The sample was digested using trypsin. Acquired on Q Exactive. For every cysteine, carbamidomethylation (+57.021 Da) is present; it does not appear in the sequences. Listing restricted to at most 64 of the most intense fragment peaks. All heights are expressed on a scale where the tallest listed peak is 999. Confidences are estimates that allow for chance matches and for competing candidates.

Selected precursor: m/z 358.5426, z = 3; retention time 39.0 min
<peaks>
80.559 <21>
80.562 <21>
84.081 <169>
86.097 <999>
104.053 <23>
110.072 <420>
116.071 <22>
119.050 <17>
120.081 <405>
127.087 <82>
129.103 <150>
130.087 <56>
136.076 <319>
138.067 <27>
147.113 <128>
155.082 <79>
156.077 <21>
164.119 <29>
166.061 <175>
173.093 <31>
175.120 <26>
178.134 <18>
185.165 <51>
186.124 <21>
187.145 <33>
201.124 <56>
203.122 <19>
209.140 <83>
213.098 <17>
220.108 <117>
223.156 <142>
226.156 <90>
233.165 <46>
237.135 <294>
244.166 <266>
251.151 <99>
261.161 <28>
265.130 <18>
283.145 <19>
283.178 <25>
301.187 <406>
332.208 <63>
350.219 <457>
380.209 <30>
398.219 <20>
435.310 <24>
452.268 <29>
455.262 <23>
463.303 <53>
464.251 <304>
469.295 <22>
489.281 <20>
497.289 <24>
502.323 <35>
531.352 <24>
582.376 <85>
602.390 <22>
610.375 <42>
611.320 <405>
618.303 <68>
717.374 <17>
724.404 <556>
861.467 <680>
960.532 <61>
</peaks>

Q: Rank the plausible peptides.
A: LVHIFYGPK
Est. probability: 99%

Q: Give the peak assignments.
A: 84.081 [imm. K-NH3], 86.097 [imm. L/I], 110.072 [imm. H], 120.081 [imm. F], 127.087 [int(GP-CO)], 129.103 [y1-H2O], 130.087 [y1-NH3], 136.076 [imm. Y], 147.113 [y1], 155.082 [int(GP)], 185.165 [a2], 209.140 [int(VH-CO)], 223.156 [int(HI-CO)], 226.156 [y2-H2O], 233.165 [int(IF-CO)], 237.135 [int(VH)], 244.166 [y2], 251.151 [int(HI)], 261.161 [int(IF)], 283.178 [y3-H2O], 301.187 [y3], 332.208 [b3-H2O], 350.219 [b3], 398.219 [int(HIF)], 435.310 [a4], 463.303 [b4], 464.251 [y4], 497.289 [int(VHIF)], 582.376 [a5], 610.375 [b5], 611.320 [y5], 724.404 [y6], 861.467 [y7], 960.532 [y8]

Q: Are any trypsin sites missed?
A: Zero missed sites.

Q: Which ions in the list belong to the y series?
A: y1, y2, y3, y4, y5, y6, y7 and y8.

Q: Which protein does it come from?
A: Poly(A) polymerase (pcnB, A0A0B7GWZ2, Treponema phagedenis), residues 96 to 104.